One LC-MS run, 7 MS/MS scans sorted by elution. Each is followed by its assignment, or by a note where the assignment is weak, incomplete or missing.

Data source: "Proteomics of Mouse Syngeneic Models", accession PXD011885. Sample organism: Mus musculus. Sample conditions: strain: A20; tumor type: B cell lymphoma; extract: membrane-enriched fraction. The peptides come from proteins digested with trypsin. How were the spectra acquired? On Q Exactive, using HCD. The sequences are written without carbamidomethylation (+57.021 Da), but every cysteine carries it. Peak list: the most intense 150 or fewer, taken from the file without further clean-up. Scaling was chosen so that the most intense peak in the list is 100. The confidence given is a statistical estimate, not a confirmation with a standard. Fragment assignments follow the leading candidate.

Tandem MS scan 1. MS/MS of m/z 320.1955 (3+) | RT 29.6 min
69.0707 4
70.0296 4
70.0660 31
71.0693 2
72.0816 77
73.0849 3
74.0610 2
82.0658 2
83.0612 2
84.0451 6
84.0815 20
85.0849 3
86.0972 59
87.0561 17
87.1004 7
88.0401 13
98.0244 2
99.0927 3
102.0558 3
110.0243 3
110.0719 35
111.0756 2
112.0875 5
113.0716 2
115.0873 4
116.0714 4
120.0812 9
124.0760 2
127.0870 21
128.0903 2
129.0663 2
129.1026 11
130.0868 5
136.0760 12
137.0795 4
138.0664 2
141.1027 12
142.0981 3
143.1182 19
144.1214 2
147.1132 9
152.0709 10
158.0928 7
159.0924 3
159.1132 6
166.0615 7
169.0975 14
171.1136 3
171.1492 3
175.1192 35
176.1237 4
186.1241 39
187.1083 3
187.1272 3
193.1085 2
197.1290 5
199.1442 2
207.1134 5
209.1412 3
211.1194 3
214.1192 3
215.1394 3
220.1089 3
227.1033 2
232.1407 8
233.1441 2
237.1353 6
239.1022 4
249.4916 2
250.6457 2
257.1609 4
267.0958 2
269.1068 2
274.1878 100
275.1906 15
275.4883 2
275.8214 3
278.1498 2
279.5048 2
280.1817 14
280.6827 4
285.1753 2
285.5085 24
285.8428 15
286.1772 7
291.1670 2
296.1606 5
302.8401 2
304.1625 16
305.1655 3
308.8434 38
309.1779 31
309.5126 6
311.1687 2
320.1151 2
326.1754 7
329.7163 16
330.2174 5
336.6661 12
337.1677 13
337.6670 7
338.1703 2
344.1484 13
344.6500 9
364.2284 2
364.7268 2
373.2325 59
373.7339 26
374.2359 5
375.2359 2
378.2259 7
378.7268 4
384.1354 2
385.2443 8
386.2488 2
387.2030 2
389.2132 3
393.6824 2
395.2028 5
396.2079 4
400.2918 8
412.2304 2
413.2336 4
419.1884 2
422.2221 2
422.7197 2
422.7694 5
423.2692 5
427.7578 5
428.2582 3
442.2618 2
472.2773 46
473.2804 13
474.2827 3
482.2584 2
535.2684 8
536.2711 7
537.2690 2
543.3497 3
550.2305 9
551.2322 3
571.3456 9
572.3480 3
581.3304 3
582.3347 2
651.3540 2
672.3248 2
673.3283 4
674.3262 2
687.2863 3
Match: unidentified

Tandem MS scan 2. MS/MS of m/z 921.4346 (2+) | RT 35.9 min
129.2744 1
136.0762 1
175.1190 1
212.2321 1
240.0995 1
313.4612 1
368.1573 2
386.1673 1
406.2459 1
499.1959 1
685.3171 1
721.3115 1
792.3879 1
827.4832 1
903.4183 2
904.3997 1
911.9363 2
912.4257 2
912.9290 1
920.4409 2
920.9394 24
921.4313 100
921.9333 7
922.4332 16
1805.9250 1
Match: no reliable match

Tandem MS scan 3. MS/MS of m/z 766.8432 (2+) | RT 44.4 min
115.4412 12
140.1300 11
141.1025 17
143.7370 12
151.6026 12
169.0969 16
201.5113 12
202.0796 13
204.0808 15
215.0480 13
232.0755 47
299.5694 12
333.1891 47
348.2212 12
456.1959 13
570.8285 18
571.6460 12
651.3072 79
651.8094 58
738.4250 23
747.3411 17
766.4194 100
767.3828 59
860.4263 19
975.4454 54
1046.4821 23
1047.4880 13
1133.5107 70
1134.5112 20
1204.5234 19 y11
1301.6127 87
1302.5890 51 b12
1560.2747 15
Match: AEQDITNLDSQSPD
Chance of being right: 0.50
Close rivals: none found

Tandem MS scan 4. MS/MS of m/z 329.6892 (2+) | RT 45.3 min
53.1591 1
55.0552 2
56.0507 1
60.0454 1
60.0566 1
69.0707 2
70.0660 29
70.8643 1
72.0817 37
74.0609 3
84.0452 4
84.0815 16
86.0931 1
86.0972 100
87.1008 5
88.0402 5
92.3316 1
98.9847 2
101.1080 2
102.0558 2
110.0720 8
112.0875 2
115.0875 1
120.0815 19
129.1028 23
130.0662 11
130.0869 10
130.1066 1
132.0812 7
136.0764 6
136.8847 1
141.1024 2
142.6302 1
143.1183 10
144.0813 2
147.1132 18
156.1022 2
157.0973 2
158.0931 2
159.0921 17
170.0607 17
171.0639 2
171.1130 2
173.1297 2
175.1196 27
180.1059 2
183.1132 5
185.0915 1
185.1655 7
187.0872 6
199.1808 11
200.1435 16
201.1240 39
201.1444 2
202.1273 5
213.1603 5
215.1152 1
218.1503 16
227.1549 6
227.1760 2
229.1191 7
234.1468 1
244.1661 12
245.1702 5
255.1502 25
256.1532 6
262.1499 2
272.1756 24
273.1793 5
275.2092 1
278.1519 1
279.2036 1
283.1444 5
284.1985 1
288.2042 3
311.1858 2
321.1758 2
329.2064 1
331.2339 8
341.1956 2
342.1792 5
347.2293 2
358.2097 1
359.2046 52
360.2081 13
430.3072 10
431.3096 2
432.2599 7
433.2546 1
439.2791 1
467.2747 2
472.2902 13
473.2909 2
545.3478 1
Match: unidentified

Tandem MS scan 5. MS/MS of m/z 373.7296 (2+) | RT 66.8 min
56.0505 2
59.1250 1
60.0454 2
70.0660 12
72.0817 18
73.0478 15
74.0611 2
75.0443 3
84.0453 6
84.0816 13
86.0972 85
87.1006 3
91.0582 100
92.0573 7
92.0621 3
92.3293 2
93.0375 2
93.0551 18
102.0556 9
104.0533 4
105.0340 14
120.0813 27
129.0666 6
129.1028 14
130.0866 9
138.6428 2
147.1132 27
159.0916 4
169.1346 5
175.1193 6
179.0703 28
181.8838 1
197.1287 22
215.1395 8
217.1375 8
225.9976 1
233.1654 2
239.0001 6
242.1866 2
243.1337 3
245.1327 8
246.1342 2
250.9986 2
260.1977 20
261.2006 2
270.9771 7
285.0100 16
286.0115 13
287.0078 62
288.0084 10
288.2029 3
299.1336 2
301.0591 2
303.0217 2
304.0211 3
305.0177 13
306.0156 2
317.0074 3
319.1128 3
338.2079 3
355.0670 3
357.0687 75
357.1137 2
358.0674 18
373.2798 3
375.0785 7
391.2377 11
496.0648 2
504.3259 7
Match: unidentified

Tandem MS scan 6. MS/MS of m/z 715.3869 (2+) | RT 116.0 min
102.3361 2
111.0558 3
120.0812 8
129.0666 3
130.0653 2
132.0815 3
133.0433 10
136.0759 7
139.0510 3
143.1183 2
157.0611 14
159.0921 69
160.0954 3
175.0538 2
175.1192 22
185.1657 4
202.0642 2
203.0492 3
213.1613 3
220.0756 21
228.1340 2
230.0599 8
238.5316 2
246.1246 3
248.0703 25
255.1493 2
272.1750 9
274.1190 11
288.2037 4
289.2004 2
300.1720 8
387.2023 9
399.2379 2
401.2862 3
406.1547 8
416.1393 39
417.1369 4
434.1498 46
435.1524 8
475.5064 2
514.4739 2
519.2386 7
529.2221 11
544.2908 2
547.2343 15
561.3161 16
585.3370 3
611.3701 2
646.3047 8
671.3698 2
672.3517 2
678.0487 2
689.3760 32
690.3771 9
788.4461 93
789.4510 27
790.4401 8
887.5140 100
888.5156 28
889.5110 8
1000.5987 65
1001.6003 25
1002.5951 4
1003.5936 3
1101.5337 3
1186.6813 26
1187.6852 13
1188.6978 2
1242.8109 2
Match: not identified

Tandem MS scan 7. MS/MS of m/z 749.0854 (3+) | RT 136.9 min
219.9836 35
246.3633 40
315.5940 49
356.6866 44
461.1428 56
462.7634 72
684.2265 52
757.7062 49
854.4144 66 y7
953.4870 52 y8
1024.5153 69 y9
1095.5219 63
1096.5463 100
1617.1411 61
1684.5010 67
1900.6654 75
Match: IIPAVASTNAVIAAVCATEVFK
Chance of being right: 0.60
Close rivals: none found